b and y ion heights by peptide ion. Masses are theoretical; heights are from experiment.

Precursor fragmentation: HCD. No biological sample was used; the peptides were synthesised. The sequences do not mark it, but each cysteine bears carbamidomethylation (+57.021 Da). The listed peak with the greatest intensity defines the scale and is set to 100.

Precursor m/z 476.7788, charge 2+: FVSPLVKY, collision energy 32
[
706.413(100) "y6"
310.176(87) "y2"
247.144(81) "b2"
619.381(56) "y5"
409.245(37) "y3"
334.176(15) "b3"
522.329(15) "y4"
805.482(12) "y7"
353.710(11) "y6++"
182.081(10) "y1"
544.313(3) "b5"
643.381(2) "b6"
]

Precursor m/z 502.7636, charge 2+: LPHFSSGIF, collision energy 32
[
166.086(100) "y1"
726.357(51) "b7"
839.441(20) "b8"
348.203(9) "b3"
495.271(6) "b4"
582.303(5) "b5"
279.170(3) "y2"
669.336(2) "b6"
891.436(1) "y8"
]

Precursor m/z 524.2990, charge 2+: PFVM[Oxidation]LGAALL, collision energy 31
[
803.412(100) "b8"
132.102(72) "y1"
732.375(67) "b7"
245.186(38) "y2"
491.232(26) "b4"
604.316(17) "b5"
661.338(17) "b6"
916.496(13) "b9"
344.197(12) "b3"
245.128(5) "b2"
]

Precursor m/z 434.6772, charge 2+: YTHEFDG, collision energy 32
[
531.220(100) "b4"
402.177(71) "b3"
191.066(68) "y2"
678.288(25) "b5"
397.161(21) "b6++"
705.284(19) "y6"
793.315(12) "b6"
604.236(8) "y5"
]

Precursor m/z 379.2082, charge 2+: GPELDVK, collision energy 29
[
246.181(100) "y2"
603.335(49) "y5"
147.113(45) "y1"
155.081(40) "b2"
350.697(24) "y6++"
474.292(23) "y4"
284.124(17) "b3"
361.208(15) "y3"
512.235(4) "b5"
700.388(2) "y6"
397.208(1) "b4"
]

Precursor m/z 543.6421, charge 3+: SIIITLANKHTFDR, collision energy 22
[
714.902(100) "y12++"
658.359(61) "y11++"
601.817(46) "y10++"
201.123(31) "b2"
314.207(15) "b3"
551.294(11) "y9++"
494.752(6) "y8++"
427.292(4) "b4"
175.119(3) "y1"
727.904(3) "b13++"
437.214(2) "y3"
459.233(2) "y7++"
528.339(2) "b5"
546.332(2) "b10++"
803.416(2) "y6"
338.164(1) "y5++"
]

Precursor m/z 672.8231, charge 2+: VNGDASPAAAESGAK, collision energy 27
[
801.410(100) "y9"
888.442(39) "y10"
1131.528(33) "y13"
959.479(22) "y11"
214.119(20) "b2"
386.167(8) "b4"
1074.506(8) "y12"
401.209(7) "y9++"
544.236(7) "b6"
562.283(7) "y6"
633.320(7) "y7"
362.203(6) "y4"
271.140(5) "b3"
623.289(5) "y14++"
457.204(4) "b5"
491.246(4) "y5"
704.357(4) "y8"
1245.571(3) "y14"
275.171(2) "y3"
444.725(2) "y10++"
566.267(2) "y13++"
]

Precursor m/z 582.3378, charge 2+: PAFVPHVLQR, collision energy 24
[
749.442(100) "y6"
316.166(33) "b3"
415.234(32) "b4"
169.097(9) "b2"
375.224(8) "y6++"
498.293(8) "y8++"
848.510(8) "y7"
995.578(8) "y8"
533.811(5) "y9++"
175.119(3) "y1"
512.287(2) "b5"
515.330(2) "y4"
652.389(2) "y5"
748.414(2) "b7"
989.557(2) "b9"
1066.616(2) "y9"
]

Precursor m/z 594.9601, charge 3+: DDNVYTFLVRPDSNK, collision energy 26
[
670.354(100) "y11++"
588.822(42) "y10++"
345.104(26) "b3"
719.888(15) "y12++"
231.061(14) "b2"
776.910(12) "y13++"
538.298(11) "y9++"
444.173(9) "b4"
348.188(5) "y3"
464.764(4) "y8++"
560.267(4) "y5"
408.222(3) "y7++"
147.113(2) "y1"
358.688(2) "y6++"
716.369(2) "y6"
815.437(2) "y7"
1075.589(2) "y9"
928.521(1) "y8"
]

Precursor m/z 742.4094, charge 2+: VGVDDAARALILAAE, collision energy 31
[
856.525(100) "y8"
927.562(95) "y9"
1228.653(60) "y12"
1081.600(47) "b11"
998.599(43) "y10"
541.304(38) "b11++"
1113.626(38) "y11"
219.098(37) "y2"
484.762(35) "b10++"
968.516(34) "b10"
371.193(25) "b4"
148.060(24) "y1"
1194.684(23) "b12"
157.097(22) "b2"
256.166(22) "b3"
1265.721(15) "b13"
486.219(13) "b5"
597.846(13) "b12++"
428.220(12) "b9++"
290.135(11) "y3"
855.432(11) "b9"
557.257(10) "b6"
1384.743(9) "y14"
403.219(8) "y4"
628.294(6) "b7"
633.364(4) "b13++"
1336.758(4) "b14"
784.395(3) "b8"
516.303(2) "y5"
1327.722(2) "y13"
]

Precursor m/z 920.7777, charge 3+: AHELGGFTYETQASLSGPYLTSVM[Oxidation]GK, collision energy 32
[
638.318(100) "y6"
1155.571(98) "y11"
1068.539(88) "y10"
351.170(77) "y3"
338.146(72) "b3"
1105.495(72) "b10"
813.389(71) "b8"
209.103(68) "b2"
1011.518(68) "y9"
537.270(67) "y5"
712.341(61) "b7"
751.402(50) "y7"
976.452(43) "b9"
451.230(38) "b4"
506.263(32) "y9++"
204.134(30) "y2"
603.775(28) "b11++"
450.238(26) "y4"
1355.688(25) "y13"
1206.543(24) "b11"
565.273(23) "b6"
553.251(22) "b10++"
508.251(21) "b5"
1268.656(18) "y12"
914.465(17) "y8"
703.323(16) "b13++"
147.113(15) "y1"
1405.638(14) "b13"
1334.601(13) "b12"
1426.725(13) "y14"
667.804(11) "b12++"
1492.670(11) "b14"
746.839(10) "b14++"
488.730(8) "b9++"
407.198(6) "b8++"
1062.008(6) "b20++"
1605.754(6) "b15"
534.773(5) "y10++"
803.381(5) "b15++"
1307.610(5) "b25++"
1692.786(4) "b16"
226.119(2) "b4++"
]

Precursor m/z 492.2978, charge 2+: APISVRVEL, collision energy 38
[
702.414(100) "y6"
815.499(66) "y7"
169.097(19) "b2"
615.382(12) "y5"
132.102(10) "y1"
912.551(7) "y8"
456.779(4) "y8++"
516.314(4) "y4"
]